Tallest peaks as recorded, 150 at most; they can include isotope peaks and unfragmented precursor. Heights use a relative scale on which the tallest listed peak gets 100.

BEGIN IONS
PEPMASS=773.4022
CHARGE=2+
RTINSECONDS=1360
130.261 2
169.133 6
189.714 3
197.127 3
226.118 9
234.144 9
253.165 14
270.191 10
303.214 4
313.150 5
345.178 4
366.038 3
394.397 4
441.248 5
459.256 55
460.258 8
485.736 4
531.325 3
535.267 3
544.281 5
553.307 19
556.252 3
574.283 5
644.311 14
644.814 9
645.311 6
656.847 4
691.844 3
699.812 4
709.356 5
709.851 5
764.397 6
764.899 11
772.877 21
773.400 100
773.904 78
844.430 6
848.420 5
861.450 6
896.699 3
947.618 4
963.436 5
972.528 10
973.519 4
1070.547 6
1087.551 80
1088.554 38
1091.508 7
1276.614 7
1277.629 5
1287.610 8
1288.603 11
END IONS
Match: IRPADQYKDPQSK, 99%
Molecular formula: C67H108N20O22
Calculated mass: 1544.7947 Da
Mass error: -3.1 ppm
Explained intensity: 76%
Protein: Unconventional myosin-VI (MYO6, Q9UM54)
Position in protein: 1185-1197
Specificity: one end was not made by the enzyme
Ion assignments: PQ internal 226.118, y2 234.144, b2-NH3 253.165, b2 270.191, PQS internal 313.150, y3-NH3 345.178, y4-H2O 441.248, y4 459.256, y4 isotope 460.258, b9-H2O++ 535.267, b9++ 544.281, b5 553.307, y5 574.283, b12-NH3++ 691.844, parent-H2O++ 764.397, parent-NH3++ 764.899, parent++ 773.400, parent++ isotope 773.904, b7 844.430, y7-NH3 848.420, b8 972.528, b9 1087.551, b9 isotope 1088.554, y9-NH3 1091.508, y11 1276.614

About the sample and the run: Sample source (organism): Homo sapiens. Protease used: trypsin. The experiment used Orbitrap Fusion Lumos as its mass spectrometer.